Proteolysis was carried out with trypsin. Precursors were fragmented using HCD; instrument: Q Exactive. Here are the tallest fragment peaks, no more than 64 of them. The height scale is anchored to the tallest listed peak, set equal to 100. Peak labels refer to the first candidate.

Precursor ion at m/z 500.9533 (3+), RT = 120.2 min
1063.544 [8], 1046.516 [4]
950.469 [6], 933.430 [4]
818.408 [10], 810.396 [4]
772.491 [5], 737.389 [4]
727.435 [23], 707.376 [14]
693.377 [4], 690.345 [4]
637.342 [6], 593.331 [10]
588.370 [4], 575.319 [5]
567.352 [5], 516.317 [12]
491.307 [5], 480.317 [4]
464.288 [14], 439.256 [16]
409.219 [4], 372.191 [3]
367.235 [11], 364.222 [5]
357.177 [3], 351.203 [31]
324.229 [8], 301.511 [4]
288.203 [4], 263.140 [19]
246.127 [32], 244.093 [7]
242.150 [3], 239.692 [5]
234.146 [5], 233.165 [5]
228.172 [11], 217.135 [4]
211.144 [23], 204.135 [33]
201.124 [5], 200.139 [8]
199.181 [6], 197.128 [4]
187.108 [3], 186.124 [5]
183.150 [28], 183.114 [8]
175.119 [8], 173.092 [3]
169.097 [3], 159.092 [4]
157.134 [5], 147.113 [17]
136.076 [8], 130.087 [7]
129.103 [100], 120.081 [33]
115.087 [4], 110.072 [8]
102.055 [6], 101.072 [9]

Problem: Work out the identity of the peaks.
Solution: immonium Q at 101.072; immonium E at 102.055; immonium F at 120.081; y1-H2O at 129.103; y1-NH3 at 130.087; y1 at 147.113; y2-H2O at 186.124; y2-NH3 at 187.108; y2 at 204.135; b2-NH3 at 211.144; b2 at 228.172; internal-PLL at 324.229; y3 at 351.203; internal-LDQ at 357.177; y7-H2O 2+ at 409.219; internal-PLLD at 439.256; y4 at 464.288; y5-H2O at 575.319; y5 at 593.331; y11 2+ at 637.342; y6-NH3 at 690.345; y6 at 707.376; y7-NH3 at 818.408; y8-NH3 at 933.430; y9-NH3 at 1046.516; y9 at 1063.544

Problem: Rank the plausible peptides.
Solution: VKPLLDQNELFGK, 0.99

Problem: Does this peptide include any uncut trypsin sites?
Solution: The peptide contains none.

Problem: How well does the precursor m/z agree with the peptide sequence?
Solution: Theory gives m/z 500.9522; the error is then +2.2 ppm.

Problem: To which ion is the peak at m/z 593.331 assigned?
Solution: That's y5 at m/z 593.331, in other words the last 5 residues (ELFGK), charge 1+.